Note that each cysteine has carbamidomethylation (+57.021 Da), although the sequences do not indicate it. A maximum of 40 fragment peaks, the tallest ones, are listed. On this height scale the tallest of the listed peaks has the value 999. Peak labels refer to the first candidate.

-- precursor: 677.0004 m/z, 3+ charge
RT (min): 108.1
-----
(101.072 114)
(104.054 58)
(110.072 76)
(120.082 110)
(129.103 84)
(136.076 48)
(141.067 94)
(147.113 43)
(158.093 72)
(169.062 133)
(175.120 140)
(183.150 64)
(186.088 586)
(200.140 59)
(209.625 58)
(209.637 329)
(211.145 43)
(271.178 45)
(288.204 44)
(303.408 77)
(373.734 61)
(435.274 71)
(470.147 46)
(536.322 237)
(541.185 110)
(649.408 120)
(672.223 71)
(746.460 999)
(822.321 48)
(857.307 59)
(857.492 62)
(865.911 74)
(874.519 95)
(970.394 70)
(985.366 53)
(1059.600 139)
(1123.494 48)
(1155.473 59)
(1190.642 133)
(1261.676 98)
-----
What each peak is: 101.07 [imm(Q)], 104.05 [imm(M)], 110.07 [imm(H)], 120.08 [imm(F)], 158.09 [a2], 169.06 [b2-NH3], 175.12 [y1], 183.15 [internal-PL-CO], 186.09 [b2], 209.63 [y3-NH3++], 211.15 [internal-PL], 271.18 [a3], 288.20 [y2], 373.73 [y6++], 435.27 [y3], 470.15 [internal-GDCH], 536.32 [y4], 649.41 [y5], 746.46 [y6], 822.32 [b8-NH3], 857.49 [y7-NH3], 865.91 [y15++], 874.52 [y7], 970.39 [b9], 1059.60 [y9], 1155.47 [b11], 1190.64 [y10], 1261.68 [y11]
Assignment: ANIGDCHAMGQQPLTFLR
Confidence: confident, 99%
Other possibilities: none found
Calculated monoisotopic mass: 2027.9669 Da | Share of listed intensity explained: 78% | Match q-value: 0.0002

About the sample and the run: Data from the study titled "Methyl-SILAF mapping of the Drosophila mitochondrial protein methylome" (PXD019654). The sample was obtained from Drosophila melanogaster. The protein sample was treated with trypsin for digestion. Spectra were acquired by HCD fragmentation.